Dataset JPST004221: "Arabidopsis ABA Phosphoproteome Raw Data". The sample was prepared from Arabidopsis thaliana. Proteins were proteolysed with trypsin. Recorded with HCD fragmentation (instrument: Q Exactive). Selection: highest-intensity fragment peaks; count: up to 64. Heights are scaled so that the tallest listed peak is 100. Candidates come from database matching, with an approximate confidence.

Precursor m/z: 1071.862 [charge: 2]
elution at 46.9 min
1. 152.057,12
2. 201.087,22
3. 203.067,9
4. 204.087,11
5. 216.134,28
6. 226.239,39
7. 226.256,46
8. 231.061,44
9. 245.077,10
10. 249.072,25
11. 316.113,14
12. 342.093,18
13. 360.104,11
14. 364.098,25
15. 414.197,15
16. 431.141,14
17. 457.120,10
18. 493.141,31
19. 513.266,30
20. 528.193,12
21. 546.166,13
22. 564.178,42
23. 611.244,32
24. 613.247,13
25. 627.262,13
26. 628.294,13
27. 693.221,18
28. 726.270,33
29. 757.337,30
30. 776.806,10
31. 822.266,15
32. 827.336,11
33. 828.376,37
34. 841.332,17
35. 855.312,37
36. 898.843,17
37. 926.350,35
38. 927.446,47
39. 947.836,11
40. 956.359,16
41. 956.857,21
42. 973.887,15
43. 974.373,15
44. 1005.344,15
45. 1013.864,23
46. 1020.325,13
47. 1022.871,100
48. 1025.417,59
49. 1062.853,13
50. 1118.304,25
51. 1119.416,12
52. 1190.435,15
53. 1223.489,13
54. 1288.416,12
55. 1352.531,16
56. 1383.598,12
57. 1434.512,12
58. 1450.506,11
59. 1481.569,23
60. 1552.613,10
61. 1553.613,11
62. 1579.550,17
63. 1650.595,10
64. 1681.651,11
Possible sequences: {"SKS[Phospho]EVDEAVS[Phospho]EEEAEDDD": "90%", "S[Phospho]KSEVDEAVS[Phospho]EEEAEDDD": "5%"}
The peaks do not settle the modification site.
Monoisotopic mass: 2141.7087 Da
Bond coverage: 13 of 17
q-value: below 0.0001
Neutral mass: 2141.709 Da
Stretches of unproven order: S1-K2, S3-V5, S10-E11
Fragment ions, taking the likeliest candidate: precursor-H3PO4++ (1022.871) | b9 (1025.417) | b9-H3PO4 (927.446) | y2-H2O (231.061) | y5 (564.178) | b8-H3PO4 (828.376) | b7 (855.312) | b8 (926.350) | b6 (726.270) | b5 (611.244) | y4 (493.141) | b7-H3PO4 (757.337) | b5-H3PO4 (513.266) | b2 (216.134) | y9 (1118.304) | y2 (249.072) | y3 (364.098) | b13-H3PO4 (1481.569) | internal-EA (201.087) | b17-H3PO4++ isotope (956.857) | y6 (693.221) | internal-EDD-H2O (342.093) | b13 (1579.550) | b15-H3PO4++ (841.332) | b16-H3PO4++ (898.843) | b12-H3PO4 (1352.531) | b17-H3PO4++ (956.359) | b17++ (1005.344) | y11-H3PO4 (1190.435) | y7 (822.266) | b4-H3PO4 (414.197) | internal-AEDD (431.141) | internal-DEA (316.113) | b11-H3PO4 (1223.489) | b6-H3PO4 (628.294) | precursor-H2O++ (1062.853) | y9-H3PO4 (1020.325) | y5-H2O (546.166) | y13-H3PO4 (1434.512) | y11 (1288.416) | b15-H3PO4 (1681.651) | internal-EDD (360.104) | b16++ (947.836) | b12 (1450.506) | b14-H3PO4 isotope (1553.613) | b14-H3PO4 (1552.613) | b14 (1650.595) | internal-DE (245.077) | b14-H3PO4++ (776.806)